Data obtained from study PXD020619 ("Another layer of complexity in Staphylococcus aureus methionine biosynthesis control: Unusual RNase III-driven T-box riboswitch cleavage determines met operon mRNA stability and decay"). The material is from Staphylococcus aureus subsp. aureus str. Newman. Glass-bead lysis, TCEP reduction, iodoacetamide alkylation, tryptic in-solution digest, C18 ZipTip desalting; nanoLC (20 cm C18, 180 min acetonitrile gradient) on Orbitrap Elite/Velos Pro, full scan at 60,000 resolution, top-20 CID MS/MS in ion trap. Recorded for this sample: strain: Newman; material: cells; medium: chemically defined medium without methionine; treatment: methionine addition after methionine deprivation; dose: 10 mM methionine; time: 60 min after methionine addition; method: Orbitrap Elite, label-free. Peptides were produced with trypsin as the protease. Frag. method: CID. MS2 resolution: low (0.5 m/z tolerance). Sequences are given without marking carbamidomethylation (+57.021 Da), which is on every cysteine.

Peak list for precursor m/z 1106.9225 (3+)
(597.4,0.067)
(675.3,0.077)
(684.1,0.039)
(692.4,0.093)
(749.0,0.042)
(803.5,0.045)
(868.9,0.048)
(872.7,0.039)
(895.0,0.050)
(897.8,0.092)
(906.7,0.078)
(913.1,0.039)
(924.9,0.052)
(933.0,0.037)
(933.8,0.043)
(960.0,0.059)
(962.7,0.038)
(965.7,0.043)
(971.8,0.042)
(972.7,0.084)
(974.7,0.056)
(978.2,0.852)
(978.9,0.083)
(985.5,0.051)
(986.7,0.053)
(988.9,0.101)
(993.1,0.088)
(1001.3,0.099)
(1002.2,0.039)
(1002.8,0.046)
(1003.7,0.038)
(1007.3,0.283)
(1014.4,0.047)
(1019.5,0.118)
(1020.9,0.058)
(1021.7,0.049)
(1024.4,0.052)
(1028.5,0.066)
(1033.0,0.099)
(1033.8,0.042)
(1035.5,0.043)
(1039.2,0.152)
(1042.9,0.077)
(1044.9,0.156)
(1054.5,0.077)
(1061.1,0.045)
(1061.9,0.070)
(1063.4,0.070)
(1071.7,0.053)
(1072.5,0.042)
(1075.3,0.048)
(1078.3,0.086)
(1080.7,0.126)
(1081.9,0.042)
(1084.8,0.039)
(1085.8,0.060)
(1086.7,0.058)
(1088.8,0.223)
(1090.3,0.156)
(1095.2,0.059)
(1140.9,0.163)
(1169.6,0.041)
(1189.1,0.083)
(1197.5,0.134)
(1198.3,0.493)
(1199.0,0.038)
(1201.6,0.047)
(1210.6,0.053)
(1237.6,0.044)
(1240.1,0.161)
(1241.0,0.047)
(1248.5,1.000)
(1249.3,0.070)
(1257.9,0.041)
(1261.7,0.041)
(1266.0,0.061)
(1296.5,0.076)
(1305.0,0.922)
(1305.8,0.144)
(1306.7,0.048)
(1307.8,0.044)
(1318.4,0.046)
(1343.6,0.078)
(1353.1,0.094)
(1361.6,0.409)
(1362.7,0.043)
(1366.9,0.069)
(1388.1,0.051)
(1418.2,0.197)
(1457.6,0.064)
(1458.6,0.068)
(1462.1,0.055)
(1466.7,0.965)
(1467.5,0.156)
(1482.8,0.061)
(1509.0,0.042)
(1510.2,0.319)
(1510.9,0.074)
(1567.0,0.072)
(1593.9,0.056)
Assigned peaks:
597.4 → b_6
692.4 → b_7-H2O
897.8 → y_16++
978.2 → y_27+++
1007.3 → y_28+++
1033.0 → y_19++
1044.9 → y_29+++
1078.3 → y_30+++
1140.9 → y_21++
1189.1 → y_22-H2O++
1198.3 → y_22++
1248.5 → y_23++
1305.0 → y_24++
1361.6 → y_25++
1418.2 → y_26++
1466.7 → y_27++
1510.2 → y_28++
1567.0 → y_29++
Sequence: SVISPIIITNTDQAASIN(+0.98)IYDENAVIKGETK
Match confidence: 50%
Lower-ranked matches: SVISPIIITNTDQ(+0.98)AASINIYDENAVIKGETK, 20%; SVISPIIITNTDQAASINIYDEN(+0.98)AVIKGETK, 5%
Same sequence; the site is what is uncertain.
Neutral mass: 3317.746 Da